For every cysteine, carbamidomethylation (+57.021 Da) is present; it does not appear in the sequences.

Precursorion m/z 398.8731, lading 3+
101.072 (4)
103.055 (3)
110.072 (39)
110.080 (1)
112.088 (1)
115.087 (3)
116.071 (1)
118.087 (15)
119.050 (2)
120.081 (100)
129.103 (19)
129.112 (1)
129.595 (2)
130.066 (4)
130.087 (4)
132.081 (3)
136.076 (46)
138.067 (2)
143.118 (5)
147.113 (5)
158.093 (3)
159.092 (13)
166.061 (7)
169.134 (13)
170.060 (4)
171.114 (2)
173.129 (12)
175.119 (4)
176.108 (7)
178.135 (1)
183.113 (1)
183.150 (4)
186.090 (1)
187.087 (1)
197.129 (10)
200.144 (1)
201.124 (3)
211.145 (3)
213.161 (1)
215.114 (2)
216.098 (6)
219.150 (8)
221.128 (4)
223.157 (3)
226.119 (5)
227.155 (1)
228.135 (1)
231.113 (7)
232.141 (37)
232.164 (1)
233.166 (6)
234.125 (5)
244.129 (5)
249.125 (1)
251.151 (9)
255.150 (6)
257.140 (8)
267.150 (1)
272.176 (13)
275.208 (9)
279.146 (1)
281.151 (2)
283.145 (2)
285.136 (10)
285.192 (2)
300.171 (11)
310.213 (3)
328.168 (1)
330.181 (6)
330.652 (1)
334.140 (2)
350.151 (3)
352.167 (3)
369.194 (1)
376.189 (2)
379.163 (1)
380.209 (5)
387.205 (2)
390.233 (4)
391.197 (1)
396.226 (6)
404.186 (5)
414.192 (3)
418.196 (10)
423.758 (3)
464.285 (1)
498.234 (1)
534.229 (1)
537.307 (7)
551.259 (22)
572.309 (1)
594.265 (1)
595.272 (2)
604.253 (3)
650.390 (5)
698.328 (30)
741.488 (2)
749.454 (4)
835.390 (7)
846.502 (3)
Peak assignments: 175.12 (y1 +R), 232.14 (y2 +G), 404.19 (y4 +GD), 551.26 (y5 +F), 698.33 (y6 +F), 835.39 (y7 +H), 418.20 (y7++), 158.09 (y1-NH3), 215.11 (y2-NH3), 534.23 (y5-NH3), 387.21 (b6-H2O++), 219.15 (a2), 223.16 (IH-CO internal), 251.15 (IH internal), 257.14 (HF-CO internal), 285.14 (HF internal), 352.17 (FFG internal), 110.07 (H immonium), 112.09 (R-NH3 immonium), 120.08 (F immonium)
Assignment: VFIHFFGDGR
P(correct): 0.99
PTMs: none; Calculated monoisotopic mass: 1193.5982 Da; Precursor mass error: -0.6 ppm; Share of listed intensity explained: 46%; Cleavages seen: 6 of 9; Precursor neutral mass: 1193.597 Da

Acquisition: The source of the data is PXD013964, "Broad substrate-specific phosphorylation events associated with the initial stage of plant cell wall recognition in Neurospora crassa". Species sampled: Neurospora crassa. Sample conditions: strain: FGSC 2489; genotype: wild type; medium: Vogel's salts, pre-grown on 2% sucrose; treatment: cellobiose; dose: 0.5%; time: 2 minute. Proteins were digested with trypsin. These spectra were measured on Q Exactive.